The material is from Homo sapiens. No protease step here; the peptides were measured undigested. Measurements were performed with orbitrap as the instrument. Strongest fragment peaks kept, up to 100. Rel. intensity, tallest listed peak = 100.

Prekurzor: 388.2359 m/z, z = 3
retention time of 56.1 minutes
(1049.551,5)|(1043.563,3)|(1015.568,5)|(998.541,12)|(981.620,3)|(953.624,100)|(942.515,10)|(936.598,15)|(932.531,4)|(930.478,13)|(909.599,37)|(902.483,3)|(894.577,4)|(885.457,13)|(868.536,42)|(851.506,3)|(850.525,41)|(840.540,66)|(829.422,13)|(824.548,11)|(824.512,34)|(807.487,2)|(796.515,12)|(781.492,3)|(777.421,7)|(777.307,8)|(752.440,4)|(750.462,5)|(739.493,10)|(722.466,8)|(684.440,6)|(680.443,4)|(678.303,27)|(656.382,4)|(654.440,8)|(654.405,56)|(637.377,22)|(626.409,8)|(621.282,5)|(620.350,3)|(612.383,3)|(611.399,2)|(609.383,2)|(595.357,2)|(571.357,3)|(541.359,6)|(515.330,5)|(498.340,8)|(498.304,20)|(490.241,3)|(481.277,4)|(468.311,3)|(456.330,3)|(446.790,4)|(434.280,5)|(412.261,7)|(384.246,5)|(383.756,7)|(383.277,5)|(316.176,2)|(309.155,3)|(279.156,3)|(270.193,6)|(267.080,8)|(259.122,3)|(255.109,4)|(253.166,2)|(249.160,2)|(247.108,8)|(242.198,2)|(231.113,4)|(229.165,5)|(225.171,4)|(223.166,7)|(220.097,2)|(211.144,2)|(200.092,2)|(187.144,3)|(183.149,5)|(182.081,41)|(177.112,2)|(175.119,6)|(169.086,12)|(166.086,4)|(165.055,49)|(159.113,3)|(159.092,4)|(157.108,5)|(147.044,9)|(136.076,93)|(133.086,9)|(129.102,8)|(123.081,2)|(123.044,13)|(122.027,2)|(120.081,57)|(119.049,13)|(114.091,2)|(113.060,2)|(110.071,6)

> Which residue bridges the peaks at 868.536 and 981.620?
The residue mass of leucine or isoleucine (L/I) is 113.084, which matches the gap of 113.084.

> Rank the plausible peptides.
RLIDRITLY - 0.99

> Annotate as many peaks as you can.
y1 = 182.081; b2 = 270.193; b3 = 383.277; b4 = 498.304; b5 = 654.405; b6++ = 384.246; b7 = 868.536; b8 = 981.620; b2-NH3 = 253.166; b4-NH3 = 481.277; b5-NH3 = 637.377; b6-NH3 = 750.462; b7-H2O = 850.525; b7-NH3 = 851.506; a2 = 242.198; a5 = 626.409; a7 = 840.540; a8 = 953.624; imm Y = 136.076

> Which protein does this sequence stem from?
Nesprin-1 (SYNE1, Q8NF91), residues 6724 to 6732.

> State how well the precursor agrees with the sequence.
By calculation the m/z is 388.2363, which means an error of -1.0 ppm.

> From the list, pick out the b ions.
b2, b3, b4, b5, b6, b7 and b8.